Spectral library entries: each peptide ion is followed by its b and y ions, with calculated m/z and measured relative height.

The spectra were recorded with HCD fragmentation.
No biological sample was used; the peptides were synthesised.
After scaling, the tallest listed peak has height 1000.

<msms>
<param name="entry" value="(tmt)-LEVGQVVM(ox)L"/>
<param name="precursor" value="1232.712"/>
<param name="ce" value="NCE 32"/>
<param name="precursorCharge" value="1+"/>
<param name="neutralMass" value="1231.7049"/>
<mz>279.14 343.25 378.21 472.30 571.37 628.39 756.45 855.51 954.58 1101.62</mz>
<int>40 180 50 580 410 250 1000 980 730 90</int>
<label>"y2" "b1" "y3" "b2" "b3" "b4" "b5" "b6" "b7" "b8"</label>
</msms>

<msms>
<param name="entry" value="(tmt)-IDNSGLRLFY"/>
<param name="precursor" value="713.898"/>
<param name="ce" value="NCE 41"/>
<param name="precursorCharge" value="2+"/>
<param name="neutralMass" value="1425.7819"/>
<mz>182.08 329.15 343.25 458.28 493.29 549.83 572.32 598.33 623.36 659.36 711.42 716.38 768.44 829.46 855.47 969.52 1084.54</mz>
<int>120 120 180 550 310 30 240 60 60 230 30 850 80 390 100 1000 190</int>
<label>"y1" "y2" "b1" "b2" "b7^2" "b8^2" "b3" "y4" "b9^2" "b4" "y5" "b5" "y6" "b6" "y7" "y8" "y9"</label>
</msms>

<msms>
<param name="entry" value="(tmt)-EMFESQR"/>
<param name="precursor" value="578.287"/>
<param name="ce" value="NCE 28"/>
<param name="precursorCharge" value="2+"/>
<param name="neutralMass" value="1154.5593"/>
<mz>175.12 303.18 359.21 390.21 490.25 519.25 637.32 666.32 766.36 797.36 853.40 981.45</mz>
<int>680 60 380 930 240 60 320 120 1000 310 270 290</int>
<label>"y1" "y2" "b1" "y3" "b2" "y4" "b3" "y5" "b4" "y6" "b5" "b6"</label>
</msms>

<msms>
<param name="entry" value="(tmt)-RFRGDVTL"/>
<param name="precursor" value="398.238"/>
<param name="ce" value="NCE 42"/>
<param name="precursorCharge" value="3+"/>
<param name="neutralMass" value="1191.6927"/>
<mz>132.10 193.64 233.15 345.22 373.73 386.27 431.25 480.78 533.34</mz>
<int>369 79 105 342 316 53 1000 26 53</int>
<label>"y1" "b1^2" "y2" "b3^2" "b4^2" "b1" "b5^2" "b6^2" "b2"</label>
</msms>

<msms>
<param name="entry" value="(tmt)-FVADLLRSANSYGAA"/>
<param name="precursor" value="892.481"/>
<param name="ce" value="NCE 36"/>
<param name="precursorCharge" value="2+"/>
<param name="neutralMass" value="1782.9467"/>
<mz>161.09 218.11 377.24 381.18 468.21 476.31 522.82 547.34 566.34 582.25 601.86 658.88 662.37 702.40 775.46 783.93 812.44 847.96 888.54 896.42 1009.51 1044.64 1122.59 1237.62 1308.65 1316.75 1403.78 1407.72</mz>
<int>80 60 1000 50 10 480 170 200 60 10 40 140 900 200 370 180 380 210 200 70 70 20 530 120 240 20 10 230</int>
<label>"y2" "y3" "b1" "y4" "y5" "b2" "b7^2" "b3" "b8^2" "y6" "b9^2" "b10^2" "b4" "b11^2" "b5" "b12^2" "b13^2" "b14^2" "b6" "y9" "y10" "b7" "y11" "y12" "y13" "b10" "b11" "y14"</label>
</msms>

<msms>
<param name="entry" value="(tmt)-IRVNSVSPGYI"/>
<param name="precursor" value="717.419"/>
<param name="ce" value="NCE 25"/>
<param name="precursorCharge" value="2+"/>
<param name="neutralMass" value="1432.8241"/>
<mz>132.10 295.17 343.25 352.19 400.25 449.24 449.79 493.30 536.27 541.83 570.34 598.42 651.87 898.57 985.60 1091.58 1139.67</mz>
<int>10 90 20 20 20 560 30 140 140 30 150 10 1000 110 350 20 50</int>
<label>"y1" "y2" "b1" "y3" "b5^2" "y4" "b6^2" "b7^2" "y5" "b8^2" "b9^2" "b3" "b10^2" "b6" "b7" "y10" "b9"</label>
</msms>

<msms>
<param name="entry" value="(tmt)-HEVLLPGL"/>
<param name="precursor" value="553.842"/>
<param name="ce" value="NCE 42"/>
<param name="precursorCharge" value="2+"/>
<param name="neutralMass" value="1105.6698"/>
<mz>132.10 189.12 286.18 354.72 367.23 399.26 496.27 595.34 708.42 821.51</mz>
<int>30 90 1000 30 340 20 960 970 520 60</int>
<label>"y1" "y2" "y3" "b4^2" "b1" "y4" "b2" "b3" "b4" "b5"</label>
</msms>

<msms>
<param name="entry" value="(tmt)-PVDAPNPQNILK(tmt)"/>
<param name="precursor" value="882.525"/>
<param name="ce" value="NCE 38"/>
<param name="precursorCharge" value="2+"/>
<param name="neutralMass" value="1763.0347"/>
<mz>327.22 376.28 426.29 489.36 541.32 602.44 612.36 709.41 716.49 823.45 941.60 1048.56 1152.69 1162.61 1223.73 1275.69</mz>
<int>30 360 130 220 1000 90 320 50 90 230 320 50 190 90 140 40</int>
<label>"b1" "y1" "b2" "y2" "b3" "y3" "b4" "b5" "y4" "b6" "y6" "b8" "y8" "b9" "y9" "b10"</label>
</msms>

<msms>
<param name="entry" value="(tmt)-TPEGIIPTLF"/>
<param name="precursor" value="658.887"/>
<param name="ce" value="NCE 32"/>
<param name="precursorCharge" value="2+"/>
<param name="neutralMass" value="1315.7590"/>
<mz>166.09 279.17 331.22 380.22 477.27 557.31 590.35 614.33 727.42 840.50 1038.60</mz>
<int>60 110 60 20 250 30 30 140 770 1000 130</int>
<label>"y1" "y2" "b1" "y3" "y4" "b3" "y5" "b4" "b5" "b6" "b8"</label>
</msms>